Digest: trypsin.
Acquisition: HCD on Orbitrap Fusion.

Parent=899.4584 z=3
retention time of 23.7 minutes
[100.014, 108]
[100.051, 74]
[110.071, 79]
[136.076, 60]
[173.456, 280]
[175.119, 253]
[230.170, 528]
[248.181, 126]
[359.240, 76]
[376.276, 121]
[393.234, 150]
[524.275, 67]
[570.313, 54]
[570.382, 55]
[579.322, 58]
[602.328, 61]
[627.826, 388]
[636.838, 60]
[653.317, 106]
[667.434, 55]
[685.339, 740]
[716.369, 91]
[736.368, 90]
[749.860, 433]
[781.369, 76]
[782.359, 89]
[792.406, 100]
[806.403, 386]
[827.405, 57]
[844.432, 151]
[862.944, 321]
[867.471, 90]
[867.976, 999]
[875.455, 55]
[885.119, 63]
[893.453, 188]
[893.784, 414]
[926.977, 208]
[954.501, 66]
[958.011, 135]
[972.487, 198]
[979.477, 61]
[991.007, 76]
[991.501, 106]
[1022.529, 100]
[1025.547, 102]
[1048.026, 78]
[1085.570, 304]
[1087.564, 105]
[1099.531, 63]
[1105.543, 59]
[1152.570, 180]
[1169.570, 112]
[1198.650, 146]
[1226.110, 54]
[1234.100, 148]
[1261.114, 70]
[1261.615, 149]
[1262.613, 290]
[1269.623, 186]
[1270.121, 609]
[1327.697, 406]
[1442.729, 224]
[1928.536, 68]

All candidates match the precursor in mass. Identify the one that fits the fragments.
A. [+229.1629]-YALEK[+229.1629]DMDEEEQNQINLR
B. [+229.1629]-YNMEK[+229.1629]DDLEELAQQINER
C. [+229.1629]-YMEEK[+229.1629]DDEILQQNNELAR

C fits best. Match counts for b and y ions: 4 for A, 4 for B and 28 for C.

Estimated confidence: confident, 99%
Ions assigned: 136.076 [Y immonium]; 175.119 [y1]; 230.170 [whole tag]; 359.240 [y3]; 393.234 [b1]; 524.275 [b2]; 570.313 [b5^2]; 602.328 [y5]; 627.826 [b6^2]; 653.317 [b3]; 685.339 [b7^2]; 716.369 [y6]; 749.860 [b8^2]; 782.359 [b4]; 806.403 [b9^2]; 827.405 [y7-NH3]; 844.432 [y7]; 862.944 [b10^2]; 893.453 [precursor-H2O^3]; 893.784 [precursor-NH3^3]; 926.977 [b11^2]; 958.011 [y14^2]; 972.487 [y8]; 991.007 [b12^2]; 991.501 [b12^2 isotope]; 1022.529 [y15^2]; 1048.026 [b13^2]; 1085.570 [y9]; 1152.570 [y17^2]; 1169.570 [b15^2]; 1198.650 [y10]; 1226.110 [b16^2]; 1327.697 [y11]; 1442.729 [y12]